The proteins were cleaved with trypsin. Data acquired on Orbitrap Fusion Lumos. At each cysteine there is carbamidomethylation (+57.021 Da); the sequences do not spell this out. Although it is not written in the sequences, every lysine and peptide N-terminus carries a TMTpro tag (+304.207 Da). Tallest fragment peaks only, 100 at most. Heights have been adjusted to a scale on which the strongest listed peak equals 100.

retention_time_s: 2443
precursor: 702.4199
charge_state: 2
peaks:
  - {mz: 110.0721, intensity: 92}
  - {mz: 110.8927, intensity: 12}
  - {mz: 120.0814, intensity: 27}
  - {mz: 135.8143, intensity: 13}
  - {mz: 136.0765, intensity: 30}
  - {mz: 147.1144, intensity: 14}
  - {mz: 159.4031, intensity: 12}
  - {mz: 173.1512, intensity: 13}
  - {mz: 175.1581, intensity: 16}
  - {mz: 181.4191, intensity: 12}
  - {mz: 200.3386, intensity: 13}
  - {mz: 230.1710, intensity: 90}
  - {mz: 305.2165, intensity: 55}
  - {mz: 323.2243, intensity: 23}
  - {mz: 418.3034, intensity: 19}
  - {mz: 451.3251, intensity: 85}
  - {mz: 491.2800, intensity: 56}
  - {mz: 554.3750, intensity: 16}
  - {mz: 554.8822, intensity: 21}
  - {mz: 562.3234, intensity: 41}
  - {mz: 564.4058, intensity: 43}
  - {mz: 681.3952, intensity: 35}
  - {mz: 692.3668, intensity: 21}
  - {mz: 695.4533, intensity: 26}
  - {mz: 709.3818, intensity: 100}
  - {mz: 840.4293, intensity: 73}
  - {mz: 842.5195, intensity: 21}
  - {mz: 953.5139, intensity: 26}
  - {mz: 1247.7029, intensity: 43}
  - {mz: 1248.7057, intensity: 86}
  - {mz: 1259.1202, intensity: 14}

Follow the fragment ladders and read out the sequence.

With m/z 702.4199 and charge 2+, the precursor has a neutral mass of 1402.825 Da.

Series: y; read from: C-terminus; start: water plus a proton (19.018):
y1 451.3251: +432.3073 = K(+304.21)
y2 564.4058: +113.0807 = L/I
y3 695.4533: +131.0475 = M
y4 842.5195: +147.0662 = F
Spacing between the final y ion and MH+: 561.31 = a mass that would fit A + W, or E + Q, after taking off the terminal +304.21

b ladder (N-terminus first), start = proton (1.007):
b 491.2800: +490.2727 = a mass that would fit W, or A + D, or E + G, after taking off the terminal +304.21
b 562.3234: +71.0434 = A
b 709.3818: +147.0584 = F
b 840.4293: +131.0475 = M
b 953.5139: +113.0846 = L/I
Spacing between the final b ion and MH+ minus water: 432.31 = K(+304.21)

Reading, N- to C-terminus: [490.2727]AFMLK (unresolved stretches are given as masses). L stands for leucine or isoleucine, which have the same mass.

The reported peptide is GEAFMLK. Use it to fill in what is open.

(tmtpro)-GE accounts for the 490.2727 gap (calc. 490.271).
Its calculated mass is 1402.814 Da, and the precursor gives 1402.825.

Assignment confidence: 98%
Ions assigned:
- y1, 451.3251
- y2, 564.4058
- y3, 695.4533
- y4, 842.5195
- b2, 491.2800
- b3, 562.3234
- b4, 709.3818
- b5, 840.4293
- b6, 953.5139
- a4, 681.3952
- imm(F), 120.0814
- cleaved tag, 305.2165